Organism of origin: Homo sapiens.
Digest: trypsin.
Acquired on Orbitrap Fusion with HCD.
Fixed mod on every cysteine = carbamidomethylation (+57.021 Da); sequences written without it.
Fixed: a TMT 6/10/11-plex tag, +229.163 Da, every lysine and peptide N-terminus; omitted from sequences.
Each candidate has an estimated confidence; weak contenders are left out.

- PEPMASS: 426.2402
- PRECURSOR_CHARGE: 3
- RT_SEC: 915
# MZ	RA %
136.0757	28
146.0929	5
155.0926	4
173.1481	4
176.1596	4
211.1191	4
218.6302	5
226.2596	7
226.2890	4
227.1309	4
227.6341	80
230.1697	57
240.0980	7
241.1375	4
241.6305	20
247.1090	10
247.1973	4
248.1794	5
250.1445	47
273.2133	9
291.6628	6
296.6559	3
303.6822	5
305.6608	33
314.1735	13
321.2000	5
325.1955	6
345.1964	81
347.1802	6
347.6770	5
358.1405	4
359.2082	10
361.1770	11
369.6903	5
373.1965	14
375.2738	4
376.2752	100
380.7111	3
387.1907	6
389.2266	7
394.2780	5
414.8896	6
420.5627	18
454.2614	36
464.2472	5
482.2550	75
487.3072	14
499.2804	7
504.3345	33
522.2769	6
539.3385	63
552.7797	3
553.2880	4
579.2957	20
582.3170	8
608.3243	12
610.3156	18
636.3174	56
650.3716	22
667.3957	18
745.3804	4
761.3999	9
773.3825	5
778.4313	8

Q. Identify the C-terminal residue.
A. Lysine, symbol K.

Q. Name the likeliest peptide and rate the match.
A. EYGGHQK [near certain]

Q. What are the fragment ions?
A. immonium Y 136.0757, intact tag 230.1697, y3++ 321.2000, b1 359.2082, y1 376.2752, b5++ 387.1907, parent-NH3+++ 420.5627, y2-NH3 487.3072, y2 504.3345, b2 522.2769, b3 579.2957, a4 608.3243, b4 636.3174, a5 745.3804, b5 773.3825

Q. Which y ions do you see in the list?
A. y1, y2 and y3.

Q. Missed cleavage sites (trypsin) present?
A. Missed sites: 0.

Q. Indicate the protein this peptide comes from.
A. Target of rapamycin complex subunit LST8 (MLST8, Q9BVC4), residues 307 to 313.

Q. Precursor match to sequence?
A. Theory gives m/z 426.2399; the error is then +0.8 ppm.